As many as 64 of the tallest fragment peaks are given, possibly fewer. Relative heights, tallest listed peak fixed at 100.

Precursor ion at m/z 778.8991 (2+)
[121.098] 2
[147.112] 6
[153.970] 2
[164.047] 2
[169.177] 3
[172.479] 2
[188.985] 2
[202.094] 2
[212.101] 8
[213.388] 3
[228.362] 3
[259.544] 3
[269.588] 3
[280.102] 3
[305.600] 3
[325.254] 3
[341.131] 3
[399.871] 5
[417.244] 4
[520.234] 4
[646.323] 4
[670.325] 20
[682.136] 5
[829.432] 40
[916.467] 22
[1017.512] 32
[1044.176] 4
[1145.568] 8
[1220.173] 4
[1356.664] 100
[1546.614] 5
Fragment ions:
417.24,y3+
829.43,y7+
916.47,y8+
1017.51,y9+
1145.57,y10+
1356.66,y12+
670.33,y12-NH3++
212.10,internal-PN
Peptide call: LSPNQTSPVESELR
Match confidence: 90%
Modified residues: none | Mass error: -0.4 ppm | Cleavages seen: 6 of 13 | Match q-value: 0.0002

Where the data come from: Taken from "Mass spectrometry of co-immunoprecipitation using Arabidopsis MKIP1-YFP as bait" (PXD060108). Sample organism: Arabidopsis thaliana. Sample conditions: strain: Col-0; extract: anti-YFP co-immunoprecipitate. The digestion used trypsin. Spectra were acquired on Q Exactive. Note that fragments of known charge are reported as if singly charged.